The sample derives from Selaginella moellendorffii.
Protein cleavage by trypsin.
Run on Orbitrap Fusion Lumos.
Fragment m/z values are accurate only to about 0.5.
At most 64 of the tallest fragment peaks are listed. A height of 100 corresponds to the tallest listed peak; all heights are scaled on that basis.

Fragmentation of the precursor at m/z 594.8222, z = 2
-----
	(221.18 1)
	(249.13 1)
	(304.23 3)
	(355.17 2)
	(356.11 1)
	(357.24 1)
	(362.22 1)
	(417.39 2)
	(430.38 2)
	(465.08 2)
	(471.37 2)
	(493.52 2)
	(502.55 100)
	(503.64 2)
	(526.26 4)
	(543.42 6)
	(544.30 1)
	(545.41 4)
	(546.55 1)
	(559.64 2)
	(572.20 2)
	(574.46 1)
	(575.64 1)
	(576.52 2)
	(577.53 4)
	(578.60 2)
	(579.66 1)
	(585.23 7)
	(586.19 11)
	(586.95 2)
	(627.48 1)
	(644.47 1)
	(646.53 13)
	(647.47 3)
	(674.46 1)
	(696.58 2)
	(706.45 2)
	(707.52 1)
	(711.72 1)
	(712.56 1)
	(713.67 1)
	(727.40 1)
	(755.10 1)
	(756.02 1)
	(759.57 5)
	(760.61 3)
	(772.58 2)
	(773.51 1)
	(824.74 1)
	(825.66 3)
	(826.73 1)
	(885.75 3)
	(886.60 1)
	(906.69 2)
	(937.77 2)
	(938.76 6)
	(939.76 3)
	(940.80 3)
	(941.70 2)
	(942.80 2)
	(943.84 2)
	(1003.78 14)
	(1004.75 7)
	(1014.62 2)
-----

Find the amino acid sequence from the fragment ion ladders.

The 2+ precursor ion, m/z 594.8222, has neutral mass 1187.630 Da.

The y-ion series, read from the C-terminus, with a start of 19.018 (water plus a proton):
y2 304.23: +285.21 = a mass that would fit E + R, or V + W
y4 545.41: +241.18 = a mass that would fit K/Q + L/I
y5 646.53: +101.12 = T
y6 759.57: +113.04 = L/I
y7 906.69: +147.12 = F
y8 1003.78: +97.09 = P
Between the last y ion and the whole peptide (MH+): 184.86 = a mass that would fit A + N, or G + K/Q

Reading the b ions from the N-terminus, with a proton (1.007) as the start:
b(n) 543.42: +542.41 = an unresolved gap
b(n) 885.75: +342.33 = a mass that would fit R + W
b(n) 1014.62: +128.87 = E
Gap between the last b ion and the whole peptide (MH+, less water): 156.01 = R

What the steps support is <gap 184.86>PFLT<gap 241.18>ER; they leave the rest open. I and L are not distinguished.

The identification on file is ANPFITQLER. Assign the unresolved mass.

184.86 Da is AN, whose residues add up to 185.080.
241.18 Da is QL, whose residues add up to 241.143.
Peptide mass: 1187.630 Da (calculated).

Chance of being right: 99%
Peak labels:
- y2+ +ER, 304.23
- y4+ +QL, 545.41
- y5+ +T, 646.53
- y6+ +I, 759.57
- y7+ +F, 906.69
- y8+ +P, 1003.78
- y8++, 502.55
- b5+, 543.42
- b8+ +TQL, 885.75
- b9+ +E, 1014.62
- parent-H2O++, 586.19
- b5+ isotope, 544.30
- y4+ isotope, 546.55
- y5+ isotope, 647.47
- y6+ isotope, 760.61
- b8+ isotope, 886.60
- y8+ isotope, 1004.75